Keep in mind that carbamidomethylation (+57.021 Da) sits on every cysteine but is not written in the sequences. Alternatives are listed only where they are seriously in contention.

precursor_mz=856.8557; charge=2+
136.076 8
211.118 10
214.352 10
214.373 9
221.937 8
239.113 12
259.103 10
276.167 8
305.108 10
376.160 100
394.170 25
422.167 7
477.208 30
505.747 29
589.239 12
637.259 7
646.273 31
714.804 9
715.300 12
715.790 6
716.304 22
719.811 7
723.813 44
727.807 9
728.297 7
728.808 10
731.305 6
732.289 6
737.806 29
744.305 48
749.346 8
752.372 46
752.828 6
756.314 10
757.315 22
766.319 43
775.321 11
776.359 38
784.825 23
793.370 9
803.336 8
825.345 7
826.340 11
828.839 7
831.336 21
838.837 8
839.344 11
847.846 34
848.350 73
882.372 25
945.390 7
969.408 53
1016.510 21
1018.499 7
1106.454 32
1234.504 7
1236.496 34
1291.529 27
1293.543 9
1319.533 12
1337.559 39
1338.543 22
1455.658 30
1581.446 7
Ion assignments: y3 (376.160), prec-NH3(2+) (848.350), y9 (969.408), b9 (744.305), b17(2+) (766.319), b15 (1337.559), prec-H2O(2+) (847.846), b14 (1236.496), y10 (1106.454), y13(2+) (646.273), y4 (477.208), b16(2+) (737.806), y13 (1291.529), y8 (882.372), a5 (394.170), y16(2+) (784.825), a9 (716.304), b17-H2O(2+) (757.315), b10 (831.336), b8-H2O (589.239), b15-H2O (1319.533), int TH (239.113), b16-H2O(2+) (728.808), int TH-CO (211.118), b4 (259.103), y15(2+) (756.314), y14(2+) (727.807), immonium Y (136.076), a10 (803.336), y13-H2O(2+) (637.259), b5 (422.167), b12 (945.390), y12 (1234.504), y7 (825.345)
Proposed sequence: GSGGYGGAHSGGYQTHGY
ID confidence: very high
PTMs: none
Calculated mass: 1711.6975 Da
Explained intensity: 67%
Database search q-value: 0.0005
Protein match: Uncharacterized protein (PSYICH_LOCUS12751, A0A9P0D3B8)
Neutral mass: 1711.697 Da
Stretches of unproven order: G1-S2, G7-A8, Y13-Q14

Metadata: The sample was prepared from Psylliodes chrysocephalus. Sample conditions: material: whole body, adult females (pool of 4). Protease for the digest: trypsin. How were the spectra acquired? On Q Exactive, using HCD.